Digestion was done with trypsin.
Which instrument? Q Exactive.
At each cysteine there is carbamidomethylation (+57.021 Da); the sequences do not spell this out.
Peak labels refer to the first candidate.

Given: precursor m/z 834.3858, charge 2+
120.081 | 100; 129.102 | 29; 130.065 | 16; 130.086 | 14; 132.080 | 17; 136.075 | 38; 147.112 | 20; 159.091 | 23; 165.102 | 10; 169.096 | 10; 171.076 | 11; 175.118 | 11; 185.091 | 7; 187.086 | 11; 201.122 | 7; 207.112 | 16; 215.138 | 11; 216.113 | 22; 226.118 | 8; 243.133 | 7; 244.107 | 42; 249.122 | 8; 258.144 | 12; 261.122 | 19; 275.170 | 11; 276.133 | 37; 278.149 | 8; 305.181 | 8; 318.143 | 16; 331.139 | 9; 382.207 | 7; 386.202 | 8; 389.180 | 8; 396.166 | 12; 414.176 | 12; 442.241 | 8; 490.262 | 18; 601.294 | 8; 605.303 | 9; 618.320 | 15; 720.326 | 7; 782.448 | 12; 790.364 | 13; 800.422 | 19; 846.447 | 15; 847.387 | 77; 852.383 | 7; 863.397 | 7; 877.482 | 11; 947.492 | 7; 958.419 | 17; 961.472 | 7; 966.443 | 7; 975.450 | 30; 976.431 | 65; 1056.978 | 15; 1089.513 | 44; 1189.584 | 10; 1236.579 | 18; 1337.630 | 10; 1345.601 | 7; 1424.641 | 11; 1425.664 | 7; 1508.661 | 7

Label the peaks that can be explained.
* 147.112 = y1
* 275.170 = y2
* 490.262 = y4
* 618.320 = y5
* 790.364 = y7
* 847.387 = y8
* 976.431 = y9
* 1089.513 = y10
* 1236.579 = y11
* 1337.630 = y12
* 244.107 = b2
* 331.139 = b3
* 129.102 = y1-H2O
* 130.086 = y1-NH3
* 258.144 = y2-NH3
* 386.202 = y3-NH3
* 601.294 = y5-NH3
* 958.419 = y9-H2O
* 414.176 = b4-H2O
* 216.113 = a2
* 215.138 = int(LE-CO)
* 243.133 = int(LE)
* 249.122 = int(TF)
* 120.081 = imm. F
* 159.091 = imm. W

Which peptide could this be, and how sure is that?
{"GWSTFLEGGDQSQQK": "very high"}

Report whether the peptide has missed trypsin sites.
Missed cleavages: none.

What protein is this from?
17S U2 SnRNP complex component HTATSF1 (TCERG1, A0A671VSM7), residues 378 to 392.